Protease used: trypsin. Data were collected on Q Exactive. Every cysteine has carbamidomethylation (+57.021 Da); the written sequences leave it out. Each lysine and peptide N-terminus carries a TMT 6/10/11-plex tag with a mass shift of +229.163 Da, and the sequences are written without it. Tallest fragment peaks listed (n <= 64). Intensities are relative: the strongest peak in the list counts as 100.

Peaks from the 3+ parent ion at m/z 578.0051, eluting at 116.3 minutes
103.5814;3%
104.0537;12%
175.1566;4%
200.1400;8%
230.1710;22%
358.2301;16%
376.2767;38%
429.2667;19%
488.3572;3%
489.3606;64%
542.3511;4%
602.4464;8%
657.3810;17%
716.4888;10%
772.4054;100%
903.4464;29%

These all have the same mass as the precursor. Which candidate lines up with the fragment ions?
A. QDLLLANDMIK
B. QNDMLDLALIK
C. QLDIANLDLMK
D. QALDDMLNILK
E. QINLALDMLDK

Answer: D, QALDDMLNILK. In terms of matched b and y ions, the counts are 3 for A, 4 for B, 2 for C, 10 for D and 2 for E.

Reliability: confident
Ion assignments:
immonium M 104.05
whole tag 230.17
b1 358.23
y1 376.28
b2 429.27
y2 489.36
b3 542.35
y3 602.45
b4 657.38
y4 716.49
b5 772.41
b6 903.45